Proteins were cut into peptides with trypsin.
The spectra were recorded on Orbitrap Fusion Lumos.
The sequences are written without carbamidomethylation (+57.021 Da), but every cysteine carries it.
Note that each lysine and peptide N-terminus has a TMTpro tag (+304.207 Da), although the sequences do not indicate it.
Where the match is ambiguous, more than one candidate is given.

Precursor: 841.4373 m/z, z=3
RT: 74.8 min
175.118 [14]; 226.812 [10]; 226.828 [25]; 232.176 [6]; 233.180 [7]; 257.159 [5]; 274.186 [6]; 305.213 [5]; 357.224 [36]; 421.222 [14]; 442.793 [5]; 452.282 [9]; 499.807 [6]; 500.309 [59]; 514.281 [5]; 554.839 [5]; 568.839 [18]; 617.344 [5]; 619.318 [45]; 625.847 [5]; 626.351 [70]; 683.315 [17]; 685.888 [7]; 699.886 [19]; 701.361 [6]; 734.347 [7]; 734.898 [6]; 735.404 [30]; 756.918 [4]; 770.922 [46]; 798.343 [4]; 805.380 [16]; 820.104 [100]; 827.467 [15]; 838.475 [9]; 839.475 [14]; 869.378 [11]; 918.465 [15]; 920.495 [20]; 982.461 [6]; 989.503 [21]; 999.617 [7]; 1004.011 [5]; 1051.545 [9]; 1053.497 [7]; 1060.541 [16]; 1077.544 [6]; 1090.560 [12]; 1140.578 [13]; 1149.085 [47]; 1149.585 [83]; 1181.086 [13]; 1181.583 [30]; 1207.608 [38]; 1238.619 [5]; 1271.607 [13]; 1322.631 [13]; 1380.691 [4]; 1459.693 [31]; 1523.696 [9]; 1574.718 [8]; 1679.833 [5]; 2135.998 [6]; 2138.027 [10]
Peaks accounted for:
m/z 175.118: y1
m/z 274.186: y2
m/z 421.222: y3
m/z 683.315: y5
m/z 798.343: y6
m/z 869.378: y7
m/z 982.461: y8
m/z 1053.497: y9
m/z 1271.607: y11
m/z 1523.696: y13
m/z 452.282: b1
m/z 442.793: b2^2+
m/z 999.617: b3
m/z 500.309: b3^2+
m/z 568.839: b4^2+
m/z 626.351: b5^2+
m/z 699.886: b6^2+
m/z 735.404: b7^2+
m/z 770.922: b8^2+
m/z 827.467: b9^2+
m/z 920.495: b11^2+
m/z 1051.545: b13^2+
m/z 257.159: y2-NH3
m/z 357.224: y3-CH4SO
m/z 619.318: y5-CH4SO
m/z 734.347: y6-CH4SO
m/z 805.380: y7-CH4SO
m/z 918.465: y8-CH4SO
m/z 989.503: y9-CH4SO
m/z 1060.541: y10-CH4SO
m/z 1207.608: y11-CH4SO
m/z 1322.631: y12-CH4SO
m/z 1459.693: y13-CH4SO
m/z 1574.718: y14-CH4SO
m/z 617.344: b5-H2O^2+
m/z 820.104: precursor-CH4SO^3+
m/z 305.213: intact tag
Hits:
* FKDHDFAAIADFDM[+15.9949]VR (0.99)
Mods: oxidation on M14
Chemical formula: C102[13C]14H174N24[15N]4O32S
Theoretical neutral mass: 2521.2921 Da
Mass error: -0.8 ppm
Bond coverage: 14 of 15
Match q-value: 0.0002
Measured neutral mass: 2521.290 Da